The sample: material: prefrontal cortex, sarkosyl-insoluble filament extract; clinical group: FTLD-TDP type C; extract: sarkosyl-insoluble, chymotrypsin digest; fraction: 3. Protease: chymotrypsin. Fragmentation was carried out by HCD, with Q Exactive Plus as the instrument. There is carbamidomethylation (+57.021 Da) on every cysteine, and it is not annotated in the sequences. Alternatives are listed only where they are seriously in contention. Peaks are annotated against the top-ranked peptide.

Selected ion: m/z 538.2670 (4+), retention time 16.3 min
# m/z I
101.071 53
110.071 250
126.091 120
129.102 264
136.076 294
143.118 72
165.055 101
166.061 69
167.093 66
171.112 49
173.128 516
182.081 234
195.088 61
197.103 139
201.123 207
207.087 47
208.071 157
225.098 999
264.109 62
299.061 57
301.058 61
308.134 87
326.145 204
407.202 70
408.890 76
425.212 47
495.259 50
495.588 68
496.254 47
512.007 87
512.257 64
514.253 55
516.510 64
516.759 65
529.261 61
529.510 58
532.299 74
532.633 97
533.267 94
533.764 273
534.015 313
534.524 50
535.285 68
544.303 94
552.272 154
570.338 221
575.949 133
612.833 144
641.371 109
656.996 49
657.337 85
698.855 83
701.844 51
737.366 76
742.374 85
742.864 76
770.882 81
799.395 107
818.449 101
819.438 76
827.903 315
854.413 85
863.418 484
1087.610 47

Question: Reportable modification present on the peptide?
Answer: No modification to report.

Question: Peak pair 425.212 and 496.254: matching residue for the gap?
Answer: With a residue mass of 71.037, alanine (A) matches the gap of 71.042.

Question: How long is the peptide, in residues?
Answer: 21 residues long.

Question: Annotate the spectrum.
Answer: y1 (182.08) | y9 (1087.61) | y9²⁺ (544.30) | y10²⁺ (612.83) | y10³⁺ (408.89) | y12²⁺ (698.86) | y13²⁺ (742.37) | y14²⁺ (770.88) | y14³⁺ (514.25) | y15²⁺ (799.40) | y15³⁺ (533.27) | y16²⁺ (827.90) | y16³⁺ (552.27) | y17²⁺ (863.42) | y17³⁺ (575.95) | y20⁴⁺ (516.51) | b2 (225.10) | b3 (326.15) | b4 (425.21) | b5 (496.25) | b20³⁺ (657.00) | y17-H2O²⁺ (854.41) | b2-H2O (207.09) | b3-H2O (308.13) | b4-H2O (407.20) | a2 (197.10) | precursor-H2O⁴⁺ (533.76) | precursor-NH3⁴⁺ (534.02) | internal VA-CO (143.12) | internal VA (171.11) | internal TV-CO (173.13) | internal TV (201.12) | Imm-Q (101.07) | Imm-H (110.07) | Imm-Y (136.08) | y20⁴⁺ 13C (516.76)

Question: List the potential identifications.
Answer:
  SHTVAGGGSGDHSHQVRVKAY 99%